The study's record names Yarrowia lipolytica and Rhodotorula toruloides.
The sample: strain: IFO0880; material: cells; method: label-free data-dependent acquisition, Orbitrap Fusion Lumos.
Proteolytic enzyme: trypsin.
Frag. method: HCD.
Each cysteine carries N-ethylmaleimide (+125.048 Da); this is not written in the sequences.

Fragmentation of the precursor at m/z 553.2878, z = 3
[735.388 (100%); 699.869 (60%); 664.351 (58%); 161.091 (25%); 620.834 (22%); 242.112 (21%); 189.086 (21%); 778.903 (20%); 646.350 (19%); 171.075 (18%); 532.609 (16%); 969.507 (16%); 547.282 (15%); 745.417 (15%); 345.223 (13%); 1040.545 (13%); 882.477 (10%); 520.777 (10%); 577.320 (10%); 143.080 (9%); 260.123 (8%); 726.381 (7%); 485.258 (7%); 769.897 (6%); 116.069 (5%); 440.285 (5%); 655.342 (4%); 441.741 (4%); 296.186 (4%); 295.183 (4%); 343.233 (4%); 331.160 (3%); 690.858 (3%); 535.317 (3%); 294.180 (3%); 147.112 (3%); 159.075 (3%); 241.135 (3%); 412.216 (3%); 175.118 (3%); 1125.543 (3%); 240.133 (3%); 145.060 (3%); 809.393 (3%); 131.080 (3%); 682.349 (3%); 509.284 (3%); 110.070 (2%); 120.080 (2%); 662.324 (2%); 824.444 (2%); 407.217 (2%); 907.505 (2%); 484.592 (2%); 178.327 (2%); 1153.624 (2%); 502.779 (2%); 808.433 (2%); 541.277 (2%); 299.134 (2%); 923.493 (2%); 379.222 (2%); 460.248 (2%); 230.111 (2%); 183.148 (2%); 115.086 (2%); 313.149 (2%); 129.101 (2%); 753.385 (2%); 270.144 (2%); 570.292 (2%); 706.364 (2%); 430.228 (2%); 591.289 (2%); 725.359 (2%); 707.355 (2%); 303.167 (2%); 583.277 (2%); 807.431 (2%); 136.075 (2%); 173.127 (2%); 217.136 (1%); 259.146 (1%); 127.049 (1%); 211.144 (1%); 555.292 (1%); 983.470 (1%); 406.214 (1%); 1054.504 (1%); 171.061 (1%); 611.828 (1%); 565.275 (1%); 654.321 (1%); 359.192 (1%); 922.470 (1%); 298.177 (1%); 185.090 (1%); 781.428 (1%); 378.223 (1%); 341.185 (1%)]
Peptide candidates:
  TSAASSLASHVVSN(deam)GLR	high
Molecular formula: C68H116N22O26; Precursor error: -0.9 ppm; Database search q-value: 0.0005; Protein: BY PROTMAP: gi|472586193|gb|EMS23721.1| elongation factor 3 [Rhodosporidium toruloides NP11] gi|647397721|emb|CDR40957.1| RHTO0S05e09714g1_1 [Rhodosporidium toruloides] (FGENESH: predicted gene_12.262, A0A0K3CSR9); Organism: Rhodotorula toruloides; Observed mass: 1656.842 Da; Order not fixed by the main ion series: G15-L16
Labelled peaks: 175.12 [y1] | 345.22 [y3] | 460.25 [y4] | 547.28 [y5] | 646.35 [y6] | 745.42 [y7] | 882.48 [y8] | 441.74 [y8++] | 969.51 [y9] | 485.26 [y9++] | 1040.55 [y10] | 520.78 [y10++] | 1153.62 [y11] | 577.32 [y11++] | 620.83 [y12++] | 664.35 [y13++] | 699.87 [y14++] | 735.39 [y15++] | 778.90 [y16++] | 189.09 [b2] | 260.12 [b3] | 331.16 [b4] | 611.83 [y12-H2O++] | 655.34 [y13-H2O++] | 690.86 [y14-H2O++] | 726.38 [y15-H2O++] | 769.90 [y16-H2O++] | 171.08 [b2-H2O] | 242.11 [b3-H2O] | 313.15 [b4-H2O] | 161.09 [a2] | 303.17 [a4] | 115.09 [int AA-CO] | 131.08 [int SA-CO] | 143.08 [int AA] | 159.08 [int SA] | 230.11 [int SAA] | 359.19 [int ASSL] | 110.07 [imm(H)]